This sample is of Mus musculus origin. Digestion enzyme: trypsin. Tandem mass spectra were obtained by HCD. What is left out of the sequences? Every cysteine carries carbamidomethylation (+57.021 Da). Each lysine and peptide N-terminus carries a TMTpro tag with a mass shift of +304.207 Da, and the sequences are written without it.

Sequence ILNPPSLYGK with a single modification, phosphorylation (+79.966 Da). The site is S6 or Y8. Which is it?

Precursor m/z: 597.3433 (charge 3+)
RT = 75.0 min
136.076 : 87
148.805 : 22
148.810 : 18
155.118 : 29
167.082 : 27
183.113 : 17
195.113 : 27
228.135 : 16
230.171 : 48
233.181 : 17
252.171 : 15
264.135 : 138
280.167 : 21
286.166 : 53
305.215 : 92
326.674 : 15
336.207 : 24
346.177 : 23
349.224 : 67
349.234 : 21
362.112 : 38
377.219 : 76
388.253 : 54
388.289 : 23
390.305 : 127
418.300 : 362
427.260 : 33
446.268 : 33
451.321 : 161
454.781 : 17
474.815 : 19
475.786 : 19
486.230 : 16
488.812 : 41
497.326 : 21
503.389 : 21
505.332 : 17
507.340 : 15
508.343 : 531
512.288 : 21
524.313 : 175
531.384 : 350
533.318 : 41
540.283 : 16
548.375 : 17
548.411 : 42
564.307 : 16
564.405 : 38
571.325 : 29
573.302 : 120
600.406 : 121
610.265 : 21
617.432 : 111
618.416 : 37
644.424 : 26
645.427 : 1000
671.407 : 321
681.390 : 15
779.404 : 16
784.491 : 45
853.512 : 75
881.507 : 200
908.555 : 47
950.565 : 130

The ions y3^2 at 336.207, y3 at 671.407 and y4 at 784.491 fit S6 and not Y8. The modified site is S6, giving ILNPPS(ph)LYGK.

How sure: very high
Interpreted peaks:
m/z 136.076: immonium Y
m/z 195.113: int PP
m/z 228.135: int LN
m/z 305.215: cleaved tag
m/z 336.207: y3^2
m/z 362.112: int PPS(ph)
m/z 390.305: a1
m/z 418.300: b1
m/z 427.260: y5-98^2
m/z 451.321: y1
m/z 475.786: y6-98^2
m/z 503.389: a2
m/z 508.343: y2
m/z 524.313: y7-98^2
m/z 531.384: b2
m/z 573.302: y7^2
m/z 617.432: a3
m/z 645.427: b3
m/z 671.407: y3
m/z 784.491: y4
m/z 853.512: y5-98
m/z 908.555: b6-98
m/z 950.565: y6-98